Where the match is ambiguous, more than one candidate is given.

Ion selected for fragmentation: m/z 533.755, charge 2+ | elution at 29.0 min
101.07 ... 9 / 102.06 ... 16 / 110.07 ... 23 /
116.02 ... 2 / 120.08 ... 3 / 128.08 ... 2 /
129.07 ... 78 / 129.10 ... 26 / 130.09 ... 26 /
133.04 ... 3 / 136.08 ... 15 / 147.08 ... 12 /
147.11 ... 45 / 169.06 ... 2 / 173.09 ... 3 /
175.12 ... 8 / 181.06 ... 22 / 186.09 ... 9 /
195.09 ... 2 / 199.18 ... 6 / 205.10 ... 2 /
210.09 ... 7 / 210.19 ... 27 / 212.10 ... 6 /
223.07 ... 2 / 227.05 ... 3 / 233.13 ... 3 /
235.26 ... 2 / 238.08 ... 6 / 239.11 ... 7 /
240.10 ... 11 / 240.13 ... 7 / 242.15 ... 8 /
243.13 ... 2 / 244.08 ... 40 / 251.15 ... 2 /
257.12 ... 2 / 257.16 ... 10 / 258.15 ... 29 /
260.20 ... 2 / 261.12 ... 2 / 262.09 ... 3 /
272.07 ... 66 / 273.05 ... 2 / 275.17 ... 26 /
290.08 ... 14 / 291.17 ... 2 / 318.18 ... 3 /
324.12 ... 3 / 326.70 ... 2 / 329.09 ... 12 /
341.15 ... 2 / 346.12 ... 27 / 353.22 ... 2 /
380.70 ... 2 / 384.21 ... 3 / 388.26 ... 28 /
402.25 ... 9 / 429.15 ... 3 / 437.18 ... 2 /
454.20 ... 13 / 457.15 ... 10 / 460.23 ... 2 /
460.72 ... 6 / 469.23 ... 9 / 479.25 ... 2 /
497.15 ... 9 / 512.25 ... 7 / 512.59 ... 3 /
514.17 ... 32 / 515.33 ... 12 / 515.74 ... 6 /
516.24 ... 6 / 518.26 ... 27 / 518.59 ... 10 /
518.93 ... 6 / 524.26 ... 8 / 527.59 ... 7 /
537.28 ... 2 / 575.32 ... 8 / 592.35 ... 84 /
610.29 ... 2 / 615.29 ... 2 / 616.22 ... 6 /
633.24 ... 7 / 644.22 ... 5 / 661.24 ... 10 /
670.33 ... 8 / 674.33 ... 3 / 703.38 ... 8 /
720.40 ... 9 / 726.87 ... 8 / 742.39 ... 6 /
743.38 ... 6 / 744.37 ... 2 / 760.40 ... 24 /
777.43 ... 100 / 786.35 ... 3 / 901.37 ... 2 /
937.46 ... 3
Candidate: EC(cam)GQGFIQK
P(correct): 70%
Other contenders: EC(cam)GQGFLQK (30%)
I/L variants: identical fragment masses.
Observed mass: 1065.495 Da
Ion assignments, taking the likeliest candidate: y1 (147.11); y2 (275.17); y3 (388.26); y5 (592.35); y6 (720.40); y7 (777.43); y8 (937.46); y8 2+ (469.23); b2 (290.08); y1-H2O (129.10); y1-NH3 (130.09); y2-H2O (257.16); y2-NH3 (258.15); y5-NH3 (575.32); y6-NH3 (703.38); y7-NH3 (760.40); y7-NH3 2+ (380.70); y8-NH3 2+ (460.72); b2-H2O (272.07); b3-H2O (329.09); b4-H2O (457.15); b5-H2O (514.17); b6-H2O (661.24); a1 (102.06); a2 (262.09); GQ internal (186.09); GF internal (205.10); IQ internal (242.15); GFI internal (318.18); C(cam)GQ internal (346.12); immonium Q (101.07); immonium F (120.08); immonium C(cam) (133.04)

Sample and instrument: Sample from Homo sapiens. Experimental condition: strain: U2OS; material: cells; method: Q Exactive HF; fraction: F1. enzyme=trypsin. Note that fragmentation was by HCD.